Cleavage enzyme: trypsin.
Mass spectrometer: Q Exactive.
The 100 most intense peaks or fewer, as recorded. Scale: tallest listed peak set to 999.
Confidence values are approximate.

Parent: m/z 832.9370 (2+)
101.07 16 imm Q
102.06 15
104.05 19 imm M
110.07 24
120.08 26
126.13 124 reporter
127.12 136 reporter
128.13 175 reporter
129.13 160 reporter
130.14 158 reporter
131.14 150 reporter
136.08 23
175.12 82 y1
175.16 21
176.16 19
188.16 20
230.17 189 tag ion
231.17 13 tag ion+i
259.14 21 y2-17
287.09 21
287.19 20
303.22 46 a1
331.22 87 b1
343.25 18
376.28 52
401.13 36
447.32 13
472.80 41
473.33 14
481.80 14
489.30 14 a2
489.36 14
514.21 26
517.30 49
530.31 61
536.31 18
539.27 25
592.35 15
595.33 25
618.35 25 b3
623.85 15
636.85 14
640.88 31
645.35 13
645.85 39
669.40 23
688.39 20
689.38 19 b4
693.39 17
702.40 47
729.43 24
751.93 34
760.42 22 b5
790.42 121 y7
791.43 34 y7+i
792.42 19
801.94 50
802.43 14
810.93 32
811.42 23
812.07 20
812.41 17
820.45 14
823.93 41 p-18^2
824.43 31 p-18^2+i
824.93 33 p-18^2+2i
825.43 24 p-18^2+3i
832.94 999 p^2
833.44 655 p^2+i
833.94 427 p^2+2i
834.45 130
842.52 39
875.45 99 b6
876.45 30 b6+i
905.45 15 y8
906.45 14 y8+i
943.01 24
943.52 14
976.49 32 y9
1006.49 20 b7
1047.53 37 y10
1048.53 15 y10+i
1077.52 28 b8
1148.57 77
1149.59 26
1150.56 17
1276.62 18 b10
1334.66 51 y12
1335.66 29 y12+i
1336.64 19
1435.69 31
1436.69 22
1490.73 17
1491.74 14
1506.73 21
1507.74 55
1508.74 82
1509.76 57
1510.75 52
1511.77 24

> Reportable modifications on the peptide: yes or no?
Yes, the peptide is modified: a TMT 6/10/11-plex tag on the N-terminus.

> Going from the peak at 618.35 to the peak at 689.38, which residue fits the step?
The gap comes to 71.03. The residue that fits is alanine (A), residue mass 71.04.

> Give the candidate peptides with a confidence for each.
[+229.1629]-TWTAADMAAQITR, 99%

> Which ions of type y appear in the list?
y1, y7, y8, y9, y10 and y12.

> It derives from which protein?
H-2 class I histocompatibility antigen, D-B alpha chain (H2-D1, P01899), residues 156 to 168; the same sequence is also encoded elsewhere (other genes: 12).

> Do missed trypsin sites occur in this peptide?
No site was missed.